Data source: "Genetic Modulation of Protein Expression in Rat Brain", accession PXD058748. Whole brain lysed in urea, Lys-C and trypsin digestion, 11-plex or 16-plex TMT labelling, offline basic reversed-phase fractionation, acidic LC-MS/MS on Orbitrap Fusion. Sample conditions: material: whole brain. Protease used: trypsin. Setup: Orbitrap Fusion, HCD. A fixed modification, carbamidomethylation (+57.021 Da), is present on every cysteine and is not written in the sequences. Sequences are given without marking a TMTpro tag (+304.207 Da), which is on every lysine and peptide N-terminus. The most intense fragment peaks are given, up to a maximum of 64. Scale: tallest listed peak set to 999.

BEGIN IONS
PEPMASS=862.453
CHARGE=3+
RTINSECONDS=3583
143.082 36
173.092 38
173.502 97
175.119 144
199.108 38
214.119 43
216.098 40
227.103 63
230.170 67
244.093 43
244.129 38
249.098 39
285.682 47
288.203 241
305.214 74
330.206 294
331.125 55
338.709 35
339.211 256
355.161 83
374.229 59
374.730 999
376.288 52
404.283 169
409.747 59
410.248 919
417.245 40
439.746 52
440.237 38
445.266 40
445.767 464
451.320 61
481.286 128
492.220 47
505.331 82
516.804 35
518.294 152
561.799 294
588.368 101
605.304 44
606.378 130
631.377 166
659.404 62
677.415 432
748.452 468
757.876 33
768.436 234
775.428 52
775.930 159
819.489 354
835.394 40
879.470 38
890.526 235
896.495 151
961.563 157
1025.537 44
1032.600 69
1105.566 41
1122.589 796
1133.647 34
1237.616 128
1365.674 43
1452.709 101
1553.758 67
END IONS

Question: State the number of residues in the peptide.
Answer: Its length is 22 residues.

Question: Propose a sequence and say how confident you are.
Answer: VTTAAAAAATSQDPEQHLTELR
Conf.: confident

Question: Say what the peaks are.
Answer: y1 = 175.119 | y2 = 288.203 | y3 = 417.245 | y4 = 518.294 | y5 = 631.377 | y6 = 768.436 | y7 = 896.495 | y8 = 1025.537 | y9 = 1122.589 | y9++ = 561.799 | y10 = 1237.616 | y11 = 1365.674 | y12 = 1452.709 | y13 = 1553.758 | b1 = 404.283 | b2 = 505.331 | b3 = 606.378 | b4 = 677.415 | b5 = 748.452 | b6 = 819.489 | b7 = 890.526 | b8 = 961.563 | b9 = 1032.600 | b10 = 1133.647 | y7-NH3 = 879.470 | y7-H2O++ = 439.746 | y7-NH3++ = 440.237 | y9-NH3 = 1105.566 | b3-H2O = 588.368 | b4-H2O = 659.404 | a1 = 376.288 | internal AA = 143.082 | internal TA = 173.092 | internal PE-CO = 199.108 | internal AAA = 214.119 | internal SQ = 216.098 | internal PE = 227.103 | internal QD = 244.093 | internal TAA = 244.129 | internal SQD = 331.125 | internal PEQ = 355.161 | internal PEQH = 492.220 | internal PEQHL = 605.304 | intact tag = 305.214